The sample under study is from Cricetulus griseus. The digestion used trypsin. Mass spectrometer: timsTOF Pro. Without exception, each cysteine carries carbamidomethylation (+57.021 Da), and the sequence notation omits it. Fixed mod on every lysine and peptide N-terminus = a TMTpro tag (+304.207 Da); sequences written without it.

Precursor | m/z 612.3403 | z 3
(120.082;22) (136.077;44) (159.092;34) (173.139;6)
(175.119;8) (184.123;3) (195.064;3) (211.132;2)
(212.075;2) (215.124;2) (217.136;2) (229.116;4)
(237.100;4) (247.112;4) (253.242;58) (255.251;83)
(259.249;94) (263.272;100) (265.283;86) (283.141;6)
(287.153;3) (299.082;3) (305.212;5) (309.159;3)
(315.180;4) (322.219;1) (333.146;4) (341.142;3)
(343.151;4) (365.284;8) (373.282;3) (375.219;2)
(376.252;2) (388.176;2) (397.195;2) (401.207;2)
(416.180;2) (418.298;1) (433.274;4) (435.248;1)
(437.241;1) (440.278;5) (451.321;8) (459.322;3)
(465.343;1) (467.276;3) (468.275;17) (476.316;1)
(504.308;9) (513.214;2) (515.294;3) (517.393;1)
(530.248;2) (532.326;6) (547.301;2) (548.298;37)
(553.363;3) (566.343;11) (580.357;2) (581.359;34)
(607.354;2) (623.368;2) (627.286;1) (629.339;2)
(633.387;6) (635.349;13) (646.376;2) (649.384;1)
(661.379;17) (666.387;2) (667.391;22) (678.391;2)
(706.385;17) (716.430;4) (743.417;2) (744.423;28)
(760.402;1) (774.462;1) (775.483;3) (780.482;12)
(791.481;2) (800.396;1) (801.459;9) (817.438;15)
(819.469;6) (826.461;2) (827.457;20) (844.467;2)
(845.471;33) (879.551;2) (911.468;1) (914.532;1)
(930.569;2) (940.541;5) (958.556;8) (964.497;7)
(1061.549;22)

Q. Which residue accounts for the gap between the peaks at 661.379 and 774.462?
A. The gap amounts to 113.083; the matching residue is leucine or isoleucine (L/I) at residue mass 113.084.

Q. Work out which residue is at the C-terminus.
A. That is arginine (R).

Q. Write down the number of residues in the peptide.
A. Residue count: 13.

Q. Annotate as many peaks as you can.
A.
120.082 imm. F
175.119 y1
305.212 intact tag
315.180 y5-NH3^2
433.274 b1
515.294 y4-NH3
532.326 y4
548.298 b2
629.339 y5-NH3
633.387 a3
646.376 y5
661.379 b3
760.402 y6
774.462 b4
800.396 y7-NH3
817.438 y7
964.497 y8
1061.549 y9

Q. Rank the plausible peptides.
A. QDIIPFGNNPIFR
Chance of being right: 0.99
Alternative assignments: -

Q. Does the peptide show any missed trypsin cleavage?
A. It has none.